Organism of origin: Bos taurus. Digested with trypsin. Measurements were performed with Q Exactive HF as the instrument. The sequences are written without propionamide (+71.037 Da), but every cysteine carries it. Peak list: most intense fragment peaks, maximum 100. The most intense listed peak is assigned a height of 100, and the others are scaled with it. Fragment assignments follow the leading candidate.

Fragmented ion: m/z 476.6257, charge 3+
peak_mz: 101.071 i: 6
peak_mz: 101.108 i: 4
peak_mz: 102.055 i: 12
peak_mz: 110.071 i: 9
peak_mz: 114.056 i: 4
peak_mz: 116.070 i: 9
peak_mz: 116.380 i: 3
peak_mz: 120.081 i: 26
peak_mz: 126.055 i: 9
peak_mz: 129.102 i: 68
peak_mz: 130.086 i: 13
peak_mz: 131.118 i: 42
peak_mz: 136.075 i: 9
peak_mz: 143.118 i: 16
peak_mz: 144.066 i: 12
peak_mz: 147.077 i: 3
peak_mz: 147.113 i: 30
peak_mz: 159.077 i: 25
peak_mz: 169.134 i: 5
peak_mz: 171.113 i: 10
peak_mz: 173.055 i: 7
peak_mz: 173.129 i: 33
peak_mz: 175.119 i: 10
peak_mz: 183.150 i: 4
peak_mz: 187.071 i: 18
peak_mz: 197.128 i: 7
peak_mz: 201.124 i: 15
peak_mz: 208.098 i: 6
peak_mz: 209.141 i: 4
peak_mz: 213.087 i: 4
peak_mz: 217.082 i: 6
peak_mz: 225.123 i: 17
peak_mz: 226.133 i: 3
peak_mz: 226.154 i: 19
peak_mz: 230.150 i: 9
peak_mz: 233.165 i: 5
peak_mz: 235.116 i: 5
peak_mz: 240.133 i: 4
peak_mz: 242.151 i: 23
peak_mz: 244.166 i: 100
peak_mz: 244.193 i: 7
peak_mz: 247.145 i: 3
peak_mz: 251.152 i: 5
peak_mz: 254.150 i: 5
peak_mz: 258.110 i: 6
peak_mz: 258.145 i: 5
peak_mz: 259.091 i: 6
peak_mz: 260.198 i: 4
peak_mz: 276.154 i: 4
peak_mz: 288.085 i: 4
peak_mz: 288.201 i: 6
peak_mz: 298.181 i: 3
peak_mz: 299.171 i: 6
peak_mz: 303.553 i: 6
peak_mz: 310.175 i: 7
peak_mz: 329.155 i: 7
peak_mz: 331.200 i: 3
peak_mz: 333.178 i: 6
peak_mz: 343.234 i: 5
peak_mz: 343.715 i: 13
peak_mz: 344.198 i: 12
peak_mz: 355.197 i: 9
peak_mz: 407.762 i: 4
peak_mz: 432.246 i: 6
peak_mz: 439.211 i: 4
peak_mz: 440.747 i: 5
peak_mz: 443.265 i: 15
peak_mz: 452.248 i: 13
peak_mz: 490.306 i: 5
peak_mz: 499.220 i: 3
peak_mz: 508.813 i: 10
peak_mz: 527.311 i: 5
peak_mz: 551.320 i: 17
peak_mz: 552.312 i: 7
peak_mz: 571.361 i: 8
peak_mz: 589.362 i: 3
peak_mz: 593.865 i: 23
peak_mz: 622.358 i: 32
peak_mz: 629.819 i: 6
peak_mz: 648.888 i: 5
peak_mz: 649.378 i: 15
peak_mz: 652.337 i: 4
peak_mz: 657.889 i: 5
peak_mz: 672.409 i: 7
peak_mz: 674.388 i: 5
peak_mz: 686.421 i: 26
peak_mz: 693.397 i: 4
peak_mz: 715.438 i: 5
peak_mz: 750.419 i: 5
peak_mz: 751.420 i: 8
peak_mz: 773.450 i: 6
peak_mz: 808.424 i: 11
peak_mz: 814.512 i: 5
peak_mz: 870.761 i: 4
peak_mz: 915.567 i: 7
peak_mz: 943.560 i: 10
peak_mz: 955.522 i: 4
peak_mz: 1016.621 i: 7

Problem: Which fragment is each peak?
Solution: 147.113 (y1), 244.166 (y2), 343.234 (y3), 490.306 (y4), 589.362 (y5), 686.421 (y6), 343.715 (y6 2+), 814.512 (y7), 407.762 (y7 2+), 915.567 (y8), 1016.621 (y9), 508.813 (y9 2+), 593.865 (y11 2+), 657.889 (y12 2+), 242.151 (b2), 299.171 (b3), 129.102 (y1-H2O), 130.086 (y1-NH3), 226.154 (y2-H2O), 648.888 (y12-H2O 2+), 649.378 (y12-NH3 2+), 225.123 (b2-NH3), 331.200 (int. TTK), 344.198 (int. PVF), 443.265 (int. PVFV), 101.071 (Imm-Q), 101.108 (Imm-K), 120.081 (Imm-F)

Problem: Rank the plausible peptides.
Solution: LQGITTKPVFVPK
Assignment confidence: 99%